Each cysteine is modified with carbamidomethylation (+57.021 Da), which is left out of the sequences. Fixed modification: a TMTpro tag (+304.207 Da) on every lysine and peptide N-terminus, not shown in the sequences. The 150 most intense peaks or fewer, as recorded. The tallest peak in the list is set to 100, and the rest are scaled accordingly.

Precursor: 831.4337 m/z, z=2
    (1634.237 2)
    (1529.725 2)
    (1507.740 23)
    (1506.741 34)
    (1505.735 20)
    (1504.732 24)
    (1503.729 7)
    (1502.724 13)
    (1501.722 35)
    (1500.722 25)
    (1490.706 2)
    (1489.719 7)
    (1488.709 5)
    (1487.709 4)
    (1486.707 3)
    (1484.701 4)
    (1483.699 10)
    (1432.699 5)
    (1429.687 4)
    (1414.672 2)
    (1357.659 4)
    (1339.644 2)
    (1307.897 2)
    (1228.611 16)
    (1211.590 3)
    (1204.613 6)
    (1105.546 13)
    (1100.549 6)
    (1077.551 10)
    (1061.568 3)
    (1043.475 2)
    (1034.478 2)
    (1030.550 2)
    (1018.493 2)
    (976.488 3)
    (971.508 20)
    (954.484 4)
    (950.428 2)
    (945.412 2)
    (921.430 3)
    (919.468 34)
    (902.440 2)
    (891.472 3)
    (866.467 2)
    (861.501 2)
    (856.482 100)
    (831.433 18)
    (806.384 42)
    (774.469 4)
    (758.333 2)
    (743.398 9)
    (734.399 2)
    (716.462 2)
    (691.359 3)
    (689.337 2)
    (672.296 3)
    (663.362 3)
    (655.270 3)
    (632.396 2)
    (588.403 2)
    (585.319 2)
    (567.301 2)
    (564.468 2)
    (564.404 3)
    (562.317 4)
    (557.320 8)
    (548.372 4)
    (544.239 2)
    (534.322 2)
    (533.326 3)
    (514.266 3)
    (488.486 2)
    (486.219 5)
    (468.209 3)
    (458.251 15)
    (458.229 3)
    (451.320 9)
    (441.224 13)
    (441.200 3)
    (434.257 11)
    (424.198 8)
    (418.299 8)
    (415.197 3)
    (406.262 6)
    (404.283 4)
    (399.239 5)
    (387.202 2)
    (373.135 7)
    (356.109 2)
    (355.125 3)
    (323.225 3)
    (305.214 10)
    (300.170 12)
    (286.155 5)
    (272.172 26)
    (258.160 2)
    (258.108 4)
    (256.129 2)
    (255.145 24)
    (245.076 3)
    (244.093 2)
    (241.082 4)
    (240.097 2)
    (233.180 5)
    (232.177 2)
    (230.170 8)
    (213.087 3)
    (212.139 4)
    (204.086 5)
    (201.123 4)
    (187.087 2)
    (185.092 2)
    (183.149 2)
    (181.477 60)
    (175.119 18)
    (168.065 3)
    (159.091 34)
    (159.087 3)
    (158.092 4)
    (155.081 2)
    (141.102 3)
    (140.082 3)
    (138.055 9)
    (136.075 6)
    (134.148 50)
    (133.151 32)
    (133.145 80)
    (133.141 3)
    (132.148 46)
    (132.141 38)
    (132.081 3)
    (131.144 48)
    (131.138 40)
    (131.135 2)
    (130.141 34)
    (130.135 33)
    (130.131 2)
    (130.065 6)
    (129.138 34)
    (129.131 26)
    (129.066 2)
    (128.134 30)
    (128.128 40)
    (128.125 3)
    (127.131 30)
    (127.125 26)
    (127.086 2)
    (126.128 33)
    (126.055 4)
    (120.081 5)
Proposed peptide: EQEDLWVWPR, probability 99%
PTMs: only the fixed ones
Molecular formula: C71[13C]7H113N17[15N]2O21
Error: -0.3 ppm
Bond coverage: 9 of 9
From protein: Brevican core protein (Bcan, Q61361)
Measured neutral mass: 1660.853 Da
Residues the ladder does not order: none
Ions assigned: y6 = 856.482, reporter ion = 133.145, reporter ion = 134.148, reporter ion = 131.144, reporter ion = 132.148, b4 = 806.384, reporter ion = 128.128, reporter ion = 131.138, reporter ion = 132.141, W immonium = 159.091, reporter ion = 130.141, reporter ion = 129.138, b5 = 919.468, reporter ion = 126.128, reporter ion = 130.135, reporter ion = 133.151, reporter ion = 128.134, reporter ion = 127.131, y2 = 272.172, reporter ion = 127.125, reporter ion = 129.131, y2-NH3 = 255.145, y7 = 971.508, y1 = 175.119, precursor(2+) = 831.433, y9 = 1228.611, y3 = 458.251, b6 = 1105.546, y3-NH3 = 441.224, int LW = 300.170, b1 = 434.257, a6 = 1077.551, whole tag = 305.214, y5 = 743.398, y4 = 557.320, int QED = 373.135, b7 = 1204.613, y8 = 1100.549, a1 = 406.262, int LWV = 399.239, int QEDL = 486.219, int WV = 286.155, y7-NH3 = 954.484, b2 = 562.317, y1-NH3 = 158.092, int QE = 258.108, y9-NH3 = 1211.590, int QED-H2O = 355.125, reporter ion = 133.141, int DLW = 415.197, reporter ion = 128.125, int DLWV = 514.266, b3 = 691.359, a3 = 663.362, int ED = 245.076, a5 = 891.472, int LWVW = 585.319, int WV-CO = 258.160, a2 = 534.322, reporter ion = 131.135, reporter ion = 130.131, int EDLW = 544.239, int QE-H2O = 240.097, b5-NH3 = 902.440

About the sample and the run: The study's record names Homo sapiens and Mus musculus. Sample details: run type: fraction series; material: hippocampus; tmt channels: wild type and Crbn knockout mice (4 each); fraction: 4. The protein sample was treated with trypsin for digestion. The instrument in this experiment was Orbitrap Eclipse; ions were fragmented by HCD.